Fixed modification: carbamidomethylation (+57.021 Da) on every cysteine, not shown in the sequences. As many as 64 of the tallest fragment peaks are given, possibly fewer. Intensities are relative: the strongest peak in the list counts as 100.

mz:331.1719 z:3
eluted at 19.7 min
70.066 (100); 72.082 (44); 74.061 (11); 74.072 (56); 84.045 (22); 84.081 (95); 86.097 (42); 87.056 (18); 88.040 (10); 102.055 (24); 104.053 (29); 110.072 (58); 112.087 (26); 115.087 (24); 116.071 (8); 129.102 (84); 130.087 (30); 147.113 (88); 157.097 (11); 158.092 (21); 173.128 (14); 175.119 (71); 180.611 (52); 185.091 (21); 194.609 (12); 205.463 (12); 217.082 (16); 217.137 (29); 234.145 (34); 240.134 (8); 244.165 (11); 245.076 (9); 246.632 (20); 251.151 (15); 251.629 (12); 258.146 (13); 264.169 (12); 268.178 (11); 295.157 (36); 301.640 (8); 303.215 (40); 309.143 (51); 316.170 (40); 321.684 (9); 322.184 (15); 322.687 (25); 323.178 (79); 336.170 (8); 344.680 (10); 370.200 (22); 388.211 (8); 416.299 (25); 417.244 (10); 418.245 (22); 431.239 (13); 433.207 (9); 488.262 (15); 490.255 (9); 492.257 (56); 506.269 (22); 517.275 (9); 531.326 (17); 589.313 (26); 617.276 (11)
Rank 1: HLHNDVEK (prob. 0.98)
Chemical formula: C42H66N14O14; Theoretical neutral mass: 990.4883 Da; Precursor error: +5.6 ppm; Share of listed intensity explained: 38%; Backbone bonds with an ion: 5 of 7; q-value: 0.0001; Measured neutral mass: 990.494 Da; Stretches of unproven order: H1-L2, V6-E7
Explained peaks:
  72.08 imm V
  74.06 y1++
  84.05 imm E-H2O
  84.08 imm K-NH3
  86.10 imm L/I
  87.06 imm N
  88.04 imm D
  102.06 imm E
  110.07 imm H
  129.10 y1-H2O+
  130.09 y1-NH3+
  147.11 y1+
  194.61 b3++
  251.15 b2+
  251.63 b4++
  258.15 y2-H2O+
  309.14 b5++
  370.20 b3-H2O+
  388.21 b3+
  490.26 y4+
  617.28 b5+

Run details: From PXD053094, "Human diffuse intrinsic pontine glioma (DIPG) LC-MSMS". Sample: Homo sapiens. Sample conditions: material: anti-Flag immunoprecipitate from whole-cell lysate; extract: Flag affinity pull-down, SDS-PAGE gel bands. Proteins were cut into peptides with trypsin. The spectra come from Q Exactive HF, and fragmentation was by HCD.